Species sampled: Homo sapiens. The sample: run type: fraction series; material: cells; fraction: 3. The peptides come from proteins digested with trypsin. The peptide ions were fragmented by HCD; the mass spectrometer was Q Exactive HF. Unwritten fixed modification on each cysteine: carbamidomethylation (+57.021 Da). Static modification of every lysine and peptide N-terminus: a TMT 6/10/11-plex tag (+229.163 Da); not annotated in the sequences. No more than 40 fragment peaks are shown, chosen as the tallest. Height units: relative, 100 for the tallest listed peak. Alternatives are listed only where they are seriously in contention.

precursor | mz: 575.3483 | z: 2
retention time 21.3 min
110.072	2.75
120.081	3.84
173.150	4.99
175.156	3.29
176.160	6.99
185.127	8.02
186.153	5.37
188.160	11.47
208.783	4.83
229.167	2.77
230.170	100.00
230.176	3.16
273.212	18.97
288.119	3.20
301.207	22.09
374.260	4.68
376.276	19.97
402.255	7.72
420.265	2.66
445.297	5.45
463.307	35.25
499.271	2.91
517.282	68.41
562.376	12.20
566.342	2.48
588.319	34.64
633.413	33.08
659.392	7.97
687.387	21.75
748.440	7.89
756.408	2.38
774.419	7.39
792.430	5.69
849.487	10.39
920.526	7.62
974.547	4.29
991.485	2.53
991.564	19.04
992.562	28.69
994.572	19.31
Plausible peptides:
* ATDAVSK [confident]
PTMs: only the fixed ones | Molecular formula: C44[13C]8H90N10[15N]2O16 | Calculated monoisotopic mass: 1148.6807 Da | Explained intensity: 74% | Cleavages seen: 6 of 6 | Source protein: Sorting nexin-1 (SNX1, Q13596) | Residues: 291-297 | Organism: Homo sapiens | Measured neutral mass: 1148.682 Da | Order not fixed by the main ion series: none
Peak assignments: 230.170 cleaved tag | 273.212 a(1) | 288.119 TDA internal | 301.207 b(1) | 374.260 a(2) | 376.276 y(1) | 402.255 b(2) | 445.297 y(2)-H2O | 463.307 y(2) | 499.271 b(3)-H2O | 517.282 b(3) | 562.376 y(3) | 566.342 p-H2O++ | 588.319 b(4) | 633.413 y(4) | 659.392 a(5) | 687.387 b(5) | 748.440 y(5) | 756.408 b(6)-H2O | 774.419 b(6) | 849.487 y(6)